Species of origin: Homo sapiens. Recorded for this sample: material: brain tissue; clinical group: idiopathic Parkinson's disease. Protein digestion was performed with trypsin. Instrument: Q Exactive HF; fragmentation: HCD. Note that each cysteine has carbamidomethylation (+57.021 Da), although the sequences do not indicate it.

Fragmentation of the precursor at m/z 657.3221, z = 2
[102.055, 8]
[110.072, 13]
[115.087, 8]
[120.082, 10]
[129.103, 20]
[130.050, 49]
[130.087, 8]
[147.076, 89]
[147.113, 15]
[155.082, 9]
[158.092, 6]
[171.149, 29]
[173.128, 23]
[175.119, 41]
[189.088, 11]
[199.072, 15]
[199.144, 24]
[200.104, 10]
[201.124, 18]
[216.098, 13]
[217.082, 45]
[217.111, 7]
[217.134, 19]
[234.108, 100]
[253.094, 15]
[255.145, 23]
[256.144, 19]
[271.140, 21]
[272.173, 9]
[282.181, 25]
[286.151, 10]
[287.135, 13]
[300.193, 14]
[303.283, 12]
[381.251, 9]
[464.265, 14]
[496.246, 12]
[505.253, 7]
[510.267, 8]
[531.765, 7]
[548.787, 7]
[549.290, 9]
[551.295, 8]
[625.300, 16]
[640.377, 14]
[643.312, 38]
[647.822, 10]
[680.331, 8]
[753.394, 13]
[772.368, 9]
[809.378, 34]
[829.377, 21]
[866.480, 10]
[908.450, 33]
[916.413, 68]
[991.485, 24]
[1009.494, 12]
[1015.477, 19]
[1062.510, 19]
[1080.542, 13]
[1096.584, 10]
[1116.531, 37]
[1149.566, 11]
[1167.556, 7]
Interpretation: AALAHSEEVTASQ (0.99)
Theoretical neutral mass: 1312.6259 Da | Protein's organism: Homo sapiens | Measured neutral mass: 1312.630 Da | Peptide ends: one end was not made by the enzyme | Residues whose order the peaks leave open: A1-H5
Peak labels: 147.076 is y1 | 234.108 is y2 | 505.253 is y5 | 464.265 is b5 | 551.295 is b6 | 680.331 is b7 | 809.378 is b8 | 908.450 is b9 | 1009.494 is b10 | 1080.542 is b11 | 1167.556 is b12 | 130.050 is y1-NH3 | 216.098 is y2-H2O | 217.082 is y2-NH3 | 287.135 is y3-H2O | 991.485 is b10-H2O | 496.246 is b10-H2O^2+ | 1062.510 is b11-H2O | 531.765 is b11-H2O^2+ | 1149.566 is b12-H2O | 115.087 is a2 | 173.128 is VT-CO internal | 201.124 is VT internal | 102.055 is immonium E | 110.072 is immonium H